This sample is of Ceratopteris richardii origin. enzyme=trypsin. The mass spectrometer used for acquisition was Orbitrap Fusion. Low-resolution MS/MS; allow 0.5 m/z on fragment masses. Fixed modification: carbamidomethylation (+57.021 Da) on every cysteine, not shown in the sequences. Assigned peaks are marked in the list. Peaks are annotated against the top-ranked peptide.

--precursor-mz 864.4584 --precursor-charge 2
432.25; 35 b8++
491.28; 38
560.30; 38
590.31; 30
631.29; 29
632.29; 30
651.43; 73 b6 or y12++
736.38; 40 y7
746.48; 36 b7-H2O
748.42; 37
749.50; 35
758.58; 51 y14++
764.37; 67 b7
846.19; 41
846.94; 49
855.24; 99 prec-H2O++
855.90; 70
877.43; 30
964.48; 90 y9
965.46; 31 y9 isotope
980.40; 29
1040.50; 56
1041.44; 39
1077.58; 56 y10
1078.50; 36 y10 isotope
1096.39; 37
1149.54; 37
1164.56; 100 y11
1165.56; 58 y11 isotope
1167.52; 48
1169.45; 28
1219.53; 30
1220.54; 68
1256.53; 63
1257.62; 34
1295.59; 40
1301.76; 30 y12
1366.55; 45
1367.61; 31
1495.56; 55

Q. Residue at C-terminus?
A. R = arginine.

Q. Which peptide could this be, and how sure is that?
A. VIVDHSIVETFAQGGR
P(correct): 0.99

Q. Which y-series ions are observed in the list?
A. y7, y9, y10, y11, y12 and y14.

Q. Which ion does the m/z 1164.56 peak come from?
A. The m/z 1164.56 peak is y11, meaning the last 11 residues (SIVETFAQGGR), charge 1+.

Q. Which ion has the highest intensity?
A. The signal at m/z 1164.56 is annotated y11: the last 11 residues (SIVETFAQGGR), charge 1+.